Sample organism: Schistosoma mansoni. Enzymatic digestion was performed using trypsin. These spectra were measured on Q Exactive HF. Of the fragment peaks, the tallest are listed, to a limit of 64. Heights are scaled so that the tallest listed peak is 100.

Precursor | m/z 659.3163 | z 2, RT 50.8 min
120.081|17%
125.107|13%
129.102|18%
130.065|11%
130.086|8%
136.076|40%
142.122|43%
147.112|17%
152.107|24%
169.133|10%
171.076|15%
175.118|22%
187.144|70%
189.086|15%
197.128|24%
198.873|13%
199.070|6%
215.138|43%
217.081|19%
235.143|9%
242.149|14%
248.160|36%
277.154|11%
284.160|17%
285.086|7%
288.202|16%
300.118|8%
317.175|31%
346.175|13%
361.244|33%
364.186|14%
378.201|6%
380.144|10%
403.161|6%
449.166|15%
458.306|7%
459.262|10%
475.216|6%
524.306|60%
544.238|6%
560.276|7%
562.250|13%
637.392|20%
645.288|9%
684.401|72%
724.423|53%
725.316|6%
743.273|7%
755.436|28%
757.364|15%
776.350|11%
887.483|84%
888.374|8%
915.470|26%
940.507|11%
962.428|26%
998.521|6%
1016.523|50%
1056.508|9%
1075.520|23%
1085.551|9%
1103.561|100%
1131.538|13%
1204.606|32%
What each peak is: 175.118 is y1 +R | 288.202 is y2 +L | 458.306 is y4 +AV | 684.401 is y6 +PE | 755.436 is y7 +A | 915.470 is y8 +C(cam) | 1016.523 is y9 +T | 1131.538 is y10 +D | 403.161 is b3 +WDT
Suggested sequence: WDTC(cam)APEAVLR (99%)
Molecular formula: C57H88N16O18S
Calculated mass: 1316.6183 Da
Precursor error: -0.2 ppm
Bonds covered: 8 of 10
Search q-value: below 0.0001
Source protein: 3'(2'),5'-bisphosphate nucleotidase 1 (G4V7H0)
Organism: Schistosoma mansoni
Order not shown by the fragments: P6-E7, A8-V9
Probably co-isolated: LTSEYSIYLTK [z=2] - 147.112 is y1 | 215.138 is b2 | 248.160 is y2 | 361.244 is y3 | 524.306 is y4 | 637.392 is y5 | 724.423 is y6 | 887.483 is y7 | 1103.561 is y9 | 1204.606 is y10